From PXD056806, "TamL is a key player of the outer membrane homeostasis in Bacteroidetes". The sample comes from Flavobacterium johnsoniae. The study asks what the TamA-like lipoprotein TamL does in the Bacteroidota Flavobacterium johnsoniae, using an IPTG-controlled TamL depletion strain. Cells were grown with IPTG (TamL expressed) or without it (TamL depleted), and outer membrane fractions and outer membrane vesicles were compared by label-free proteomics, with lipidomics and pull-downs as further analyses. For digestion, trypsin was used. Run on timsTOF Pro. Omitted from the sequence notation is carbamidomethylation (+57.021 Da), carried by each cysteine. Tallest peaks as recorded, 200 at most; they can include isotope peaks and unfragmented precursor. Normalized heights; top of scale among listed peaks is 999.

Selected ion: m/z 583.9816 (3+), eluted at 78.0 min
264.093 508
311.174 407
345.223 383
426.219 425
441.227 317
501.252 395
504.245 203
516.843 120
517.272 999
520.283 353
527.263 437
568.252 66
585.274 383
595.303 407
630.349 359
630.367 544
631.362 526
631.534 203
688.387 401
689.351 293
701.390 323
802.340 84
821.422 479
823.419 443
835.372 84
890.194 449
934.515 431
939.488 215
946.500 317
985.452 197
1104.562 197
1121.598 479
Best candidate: NPVNPDLALWLGGVER (confidence 0.90)
Modified residues: none | Chemical formula: C79H124N22O23 | Calculated mass: 1748.9210 Da | Precursor error: +1.1 ppm | Bond coverage: 5 of 15 | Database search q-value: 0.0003 | Measured neutral mass: 1748.923 Da | Residues whose order the peaks leave open: N1-V3, N4-A8, G12-R16
Peaks accounted for: 517.27 = y_5; 630.35 = y_6; 311.17 = b_3; 821.42 = b_8; 934.52 = b_9